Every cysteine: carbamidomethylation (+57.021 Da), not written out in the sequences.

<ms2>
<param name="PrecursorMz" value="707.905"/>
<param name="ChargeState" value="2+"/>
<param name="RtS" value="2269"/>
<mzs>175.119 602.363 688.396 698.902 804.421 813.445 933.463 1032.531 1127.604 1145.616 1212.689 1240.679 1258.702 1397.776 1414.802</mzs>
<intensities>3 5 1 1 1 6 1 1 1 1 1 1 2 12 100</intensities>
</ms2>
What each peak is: y1 = 175.119; y5 = 602.363; y7 = 804.421; y8 = 933.463; y9 = 1032.531; y10 = 1145.616; y11 = 1258.702; b7 = 813.445; b10 = 1127.604; b11 = 1240.679; a11 = 1212.689; parent-18^2+ = 698.902; parent = 1414.802
Best candidate: RLLVESDINSIR
ID confidence: 99%
Elemental formula: C60H107N19O20 | Calculated monoisotopic mass: 1413.7940 Da | Matched intensity: 91% | Bonds covered: 8 of 11 | Protein match: Keratin, type I cuticular Ha4 (KRT34, O76011) | Protein positions: 152-163 | Organism: Homo sapiens | Observed mass: 1413.795 Da | Stretches of unproven order: S6-D7, I8-S10

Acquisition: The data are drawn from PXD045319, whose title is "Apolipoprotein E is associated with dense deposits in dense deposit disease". Organism: Homo sapiens. Recorded for this sample: material: laser-microdissected glomeruli (FFPE kidney biopsy). The enzyme used for digestion was trypsin.